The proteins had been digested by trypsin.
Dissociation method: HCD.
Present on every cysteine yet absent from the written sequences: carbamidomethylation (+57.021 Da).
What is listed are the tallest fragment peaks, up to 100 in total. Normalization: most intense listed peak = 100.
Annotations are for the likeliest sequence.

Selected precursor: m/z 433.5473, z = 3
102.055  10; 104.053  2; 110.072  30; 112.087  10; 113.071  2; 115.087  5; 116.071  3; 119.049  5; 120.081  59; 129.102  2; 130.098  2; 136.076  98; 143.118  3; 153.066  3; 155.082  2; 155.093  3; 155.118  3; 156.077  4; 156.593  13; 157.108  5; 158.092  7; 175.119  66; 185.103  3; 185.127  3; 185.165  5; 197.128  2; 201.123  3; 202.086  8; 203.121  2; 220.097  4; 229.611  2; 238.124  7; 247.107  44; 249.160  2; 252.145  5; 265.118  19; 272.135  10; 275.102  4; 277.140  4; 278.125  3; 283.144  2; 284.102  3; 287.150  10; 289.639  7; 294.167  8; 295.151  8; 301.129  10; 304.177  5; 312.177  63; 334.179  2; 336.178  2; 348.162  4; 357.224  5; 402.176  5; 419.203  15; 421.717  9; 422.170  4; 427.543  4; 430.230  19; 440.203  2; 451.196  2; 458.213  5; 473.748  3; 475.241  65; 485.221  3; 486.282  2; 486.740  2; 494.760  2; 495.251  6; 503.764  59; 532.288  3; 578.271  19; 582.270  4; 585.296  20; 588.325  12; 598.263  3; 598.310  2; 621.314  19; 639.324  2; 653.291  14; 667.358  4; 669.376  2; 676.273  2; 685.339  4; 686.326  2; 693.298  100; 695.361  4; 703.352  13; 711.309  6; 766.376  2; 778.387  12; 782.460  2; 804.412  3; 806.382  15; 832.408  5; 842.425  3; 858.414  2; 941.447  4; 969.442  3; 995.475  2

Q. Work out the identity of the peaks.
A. 175.119 y1, 312.177 y2, 156.593 y2++, 475.241 y3, 238.124 y3++, 588.325 y4, 703.352 y5, 430.230 y6++, 503.764 y7++, 336.178 y7+++, 585.296 y8++, 711.309 b5, 157.108 y1-H2O, 158.092 y1-NH3, 294.167 y2-H2O, 295.151 y2-NH3, 458.213 y3-NH3, 229.611 y3-NH3++, 685.339 y5-H2O, 686.326 y5-NH3, 842.425 y6-NH3, 421.717 y6-NH3++, 494.760 y7-H2O++, 495.251 y7-NH3++, 275.102 b2-H2O, 422.170 b3-H2O, 578.271 b4-H2O, 289.639 b4-H2O++, 693.298 b5-H2O, 806.382 b6-H2O, 969.442 b7-H2O, 102.055 a1, 265.118 a2, 427.543 precursor-H2O+++, 272.135 internal-RD, 301.129 internal-YH, 304.177 internal-FR, 419.203 internal-FRD, 532.288 internal-FRDL, 582.270 internal-YFRD, 110.072 imm. H, 112.087 imm. R-NH3, 120.081 imm. F, 136.076 imm. Y

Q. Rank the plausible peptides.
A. EYFRDLYHR
ID confidence: near certain